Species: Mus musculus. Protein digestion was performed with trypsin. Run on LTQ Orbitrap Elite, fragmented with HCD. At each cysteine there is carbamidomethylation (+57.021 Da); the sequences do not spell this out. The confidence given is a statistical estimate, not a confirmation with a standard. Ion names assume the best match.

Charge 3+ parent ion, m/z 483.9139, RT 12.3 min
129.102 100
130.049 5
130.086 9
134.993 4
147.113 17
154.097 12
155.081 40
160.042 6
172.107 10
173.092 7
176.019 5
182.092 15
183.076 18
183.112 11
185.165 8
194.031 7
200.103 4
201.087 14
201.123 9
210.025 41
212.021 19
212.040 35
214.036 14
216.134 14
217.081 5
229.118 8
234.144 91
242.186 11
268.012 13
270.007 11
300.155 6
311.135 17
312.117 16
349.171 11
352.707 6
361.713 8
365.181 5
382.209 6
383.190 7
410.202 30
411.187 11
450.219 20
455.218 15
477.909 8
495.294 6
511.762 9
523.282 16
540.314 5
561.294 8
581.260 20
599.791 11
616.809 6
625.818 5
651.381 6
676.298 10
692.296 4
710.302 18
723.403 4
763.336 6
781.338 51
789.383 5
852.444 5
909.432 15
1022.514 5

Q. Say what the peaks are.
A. y1-H2O (129.102); y1-NH3 (130.086); y1 (147.113); a2 (172.107); int. AE-CO (173.092); b2-H2O (182.092); b2-NH3 (183.076); b2 (200.103); int. AE (201.087); int. EV-CO (201.123); y2-H2O (216.134); int. TD (217.081); int. EV (229.118); y2 (234.144); int. LK (242.186); int. AEV (300.155); b3-H2O (311.135); b3-NH3 (312.117); y3 (349.171); b7-H2O^2 (361.713); b4-H2O (410.202); b4-NH3 (411.187); y4 (450.219); y8^2 (455.218); parent-H2O^3 (477.909); y9^2 (511.762); b5-H2O (523.282); y10^2 (561.294); y5 (581.260); b11-H2O^2 (599.791); y11-H2O^2 (616.809); y11^2 (625.818); b6-H2O (651.381); y6-H2O (692.296); y6 (710.302); b7-NH3 (723.403); y7 (781.338); b8-NH3 (852.444); y8 (909.432); y9 (1022.514)

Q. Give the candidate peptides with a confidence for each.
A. QAEVLKAEMTDSK
Confidence: 99%

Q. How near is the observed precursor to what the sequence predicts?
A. From the calculated m/z, 483.9133, an error of +1.2 ppm follows.

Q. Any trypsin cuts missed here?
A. Yes; the enzyme missed 1, after K6.

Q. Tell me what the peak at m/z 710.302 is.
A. m/z 710.302 is labelled y6, which refers to the last 6 residues (EMTDSK), charge 1+.